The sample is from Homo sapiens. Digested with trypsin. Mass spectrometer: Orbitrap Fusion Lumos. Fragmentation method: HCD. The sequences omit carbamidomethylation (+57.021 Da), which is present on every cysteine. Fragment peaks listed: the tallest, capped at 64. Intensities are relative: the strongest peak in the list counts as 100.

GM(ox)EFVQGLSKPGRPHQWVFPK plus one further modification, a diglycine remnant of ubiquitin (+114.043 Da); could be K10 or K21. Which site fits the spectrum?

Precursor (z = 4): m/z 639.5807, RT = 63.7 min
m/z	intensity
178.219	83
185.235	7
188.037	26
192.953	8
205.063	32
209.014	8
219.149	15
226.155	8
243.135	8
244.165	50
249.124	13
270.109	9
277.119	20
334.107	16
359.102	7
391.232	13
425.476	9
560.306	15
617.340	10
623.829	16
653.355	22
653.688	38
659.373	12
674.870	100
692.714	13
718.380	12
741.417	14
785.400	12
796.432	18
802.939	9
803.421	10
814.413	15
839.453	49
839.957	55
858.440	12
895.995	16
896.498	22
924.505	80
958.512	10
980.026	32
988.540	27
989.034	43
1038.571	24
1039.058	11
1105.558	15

The peptide is GM(ox)EFVQGLSK(gg)PGRPHQWVFPK; the site is K10. Fits K10, not K21: y2 at 244.165, y11^2+ at 674.870 and y8 at 1038.571.

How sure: 99%
Assigned peaks: 205.063 [b2], 226.155 [y2-H2O], 244.165 [y2], 249.124 [EF-CO internal], 270.109 [b3-CH4SO], 277.119 [EF internal], 334.107 [b3], 391.232 [y3], 674.870 [y11^2+], 741.417 [y18^3+], 814.413 [b8-CH4SO], 839.453 [y13^2+], 839.957 [y13^2+ iso1], 895.995 [y14^2+], 896.498 [y14^2+ iso1], 924.505 [y15^2+], 980.026 [y16-NH3^2+], 988.540 [y16^2+], 989.034 [y16^2+ iso1], 1038.571 [y8]